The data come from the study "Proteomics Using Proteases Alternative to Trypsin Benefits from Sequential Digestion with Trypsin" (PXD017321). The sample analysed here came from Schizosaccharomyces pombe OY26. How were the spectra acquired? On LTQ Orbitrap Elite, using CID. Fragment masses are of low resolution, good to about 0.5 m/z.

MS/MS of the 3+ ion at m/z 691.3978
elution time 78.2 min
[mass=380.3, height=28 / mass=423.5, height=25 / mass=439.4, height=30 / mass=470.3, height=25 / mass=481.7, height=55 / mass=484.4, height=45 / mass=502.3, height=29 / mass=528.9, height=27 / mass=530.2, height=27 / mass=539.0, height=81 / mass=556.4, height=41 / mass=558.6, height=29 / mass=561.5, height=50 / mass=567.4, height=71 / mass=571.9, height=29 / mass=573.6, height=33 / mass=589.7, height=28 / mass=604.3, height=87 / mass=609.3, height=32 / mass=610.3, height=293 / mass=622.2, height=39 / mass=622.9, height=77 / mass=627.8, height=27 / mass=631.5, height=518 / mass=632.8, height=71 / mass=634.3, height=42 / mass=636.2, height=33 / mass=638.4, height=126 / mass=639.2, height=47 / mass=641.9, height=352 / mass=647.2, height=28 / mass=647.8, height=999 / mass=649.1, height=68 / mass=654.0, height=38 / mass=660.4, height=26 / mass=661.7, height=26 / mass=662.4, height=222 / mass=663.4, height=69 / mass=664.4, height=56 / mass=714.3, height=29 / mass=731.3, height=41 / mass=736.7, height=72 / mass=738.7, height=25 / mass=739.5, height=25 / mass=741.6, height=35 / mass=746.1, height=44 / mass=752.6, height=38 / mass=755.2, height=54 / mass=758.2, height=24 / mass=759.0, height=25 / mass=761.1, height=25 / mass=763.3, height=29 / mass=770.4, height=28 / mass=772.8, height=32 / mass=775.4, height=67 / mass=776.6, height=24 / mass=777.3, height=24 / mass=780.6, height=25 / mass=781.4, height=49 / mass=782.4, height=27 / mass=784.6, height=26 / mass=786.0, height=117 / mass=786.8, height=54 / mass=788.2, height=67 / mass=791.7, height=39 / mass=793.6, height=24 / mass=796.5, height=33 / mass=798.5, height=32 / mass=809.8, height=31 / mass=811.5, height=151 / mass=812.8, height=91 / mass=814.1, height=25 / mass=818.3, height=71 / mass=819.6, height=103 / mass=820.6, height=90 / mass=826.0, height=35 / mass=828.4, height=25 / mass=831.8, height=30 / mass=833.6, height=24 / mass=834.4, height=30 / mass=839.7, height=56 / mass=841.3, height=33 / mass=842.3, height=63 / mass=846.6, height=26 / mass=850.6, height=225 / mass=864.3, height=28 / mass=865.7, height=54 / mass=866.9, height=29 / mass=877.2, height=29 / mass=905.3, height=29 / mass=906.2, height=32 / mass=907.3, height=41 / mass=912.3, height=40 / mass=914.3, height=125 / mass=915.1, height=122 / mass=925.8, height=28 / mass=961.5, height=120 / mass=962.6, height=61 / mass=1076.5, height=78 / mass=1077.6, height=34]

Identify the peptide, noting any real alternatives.
DVLRYKADDGKPLVEKIL (0.99)

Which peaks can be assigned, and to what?
502.3 = y4 | 539.0 = b9^2 | 610.3 = b16^3 | 631.5 = b11^2 | 641.9 = b17-H2O^3 | 647.8 = b17^3 | 775.4 = b6 | 776.6 = b6 13C | 786.0 = b14^2 or y14-H2O^2 | 811.5 = y7 | 850.6 = b15^2 | 914.3 = b16^2 | 961.5 = b8 | 962.6 = b8 13C | 1076.5 = b9 | 1077.6 = b9 13C

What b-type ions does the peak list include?
b6, b8, b9, b11, b15, b16 and b17.